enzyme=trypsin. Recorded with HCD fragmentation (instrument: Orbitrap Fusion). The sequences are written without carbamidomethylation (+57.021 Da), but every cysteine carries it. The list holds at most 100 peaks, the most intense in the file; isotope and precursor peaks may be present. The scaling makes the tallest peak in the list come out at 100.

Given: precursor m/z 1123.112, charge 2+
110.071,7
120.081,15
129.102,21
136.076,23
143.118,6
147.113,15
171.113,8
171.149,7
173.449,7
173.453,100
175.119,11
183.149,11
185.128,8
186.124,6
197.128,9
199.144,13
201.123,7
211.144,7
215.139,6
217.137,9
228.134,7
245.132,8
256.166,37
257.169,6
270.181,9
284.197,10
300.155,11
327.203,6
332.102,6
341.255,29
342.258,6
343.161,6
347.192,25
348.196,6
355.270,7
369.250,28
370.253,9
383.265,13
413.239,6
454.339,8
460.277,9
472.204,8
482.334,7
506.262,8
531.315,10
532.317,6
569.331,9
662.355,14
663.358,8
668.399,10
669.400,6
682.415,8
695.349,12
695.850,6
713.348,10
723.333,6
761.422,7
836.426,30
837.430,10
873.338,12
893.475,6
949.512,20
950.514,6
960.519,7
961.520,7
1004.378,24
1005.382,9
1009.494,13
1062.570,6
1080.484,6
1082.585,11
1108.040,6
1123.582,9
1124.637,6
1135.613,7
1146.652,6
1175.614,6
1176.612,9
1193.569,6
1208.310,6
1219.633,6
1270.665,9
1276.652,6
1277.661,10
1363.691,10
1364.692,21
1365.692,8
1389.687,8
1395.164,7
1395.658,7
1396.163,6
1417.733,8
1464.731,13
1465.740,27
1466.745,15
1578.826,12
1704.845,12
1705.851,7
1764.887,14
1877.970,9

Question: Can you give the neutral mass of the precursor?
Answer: Computed: 2244.209 Da. Method: (m/z − 1.00728) × 2.

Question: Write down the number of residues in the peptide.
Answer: A total of 22 residues.

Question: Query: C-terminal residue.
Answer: It is lysine (K).

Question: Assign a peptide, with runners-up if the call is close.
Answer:
1. VVGIIGELTSTNTAQVMAIAEK, almost certain, 99%

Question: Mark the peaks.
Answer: 147.11 y1 | 347.19 y3 | 460.28 y4 | 531.32 y5 | 662.36 y6 | 761.42 y7 | 960.52 y9 | 1175.61 y11 | 1276.65 y12 | 1363.69 y13 | 1464.73 y14 | 199.14 b2 | 256.17 b3 | 369.25 b4 | 482.33 b5 | 668.40 b7 | 129.10 y1-H2O | 171.15 a2 | 341.26 a4 | 454.34 a5 | 270.18 int VGI | 284.20 int GII | 300.16 int IGE | 383.27 int VGII | 413.24 int IIGE | 257.17 b3 M+1 | 342.26 a4 M+1 | 348.20 y3 M+1 | 370.25 b4 M+1 | 532.32 y5 M+1 | 663.36 y6 M+1 | 669.40 b7 M+1 | 961.52 y9 M+1 | 1277.66 y12 M+1

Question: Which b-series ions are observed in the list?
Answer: b2, b3, b4, b5 and b7.

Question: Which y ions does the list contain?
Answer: y1, y3, y4, y5, y6, y7, y9, y11, y12, y13 and y14.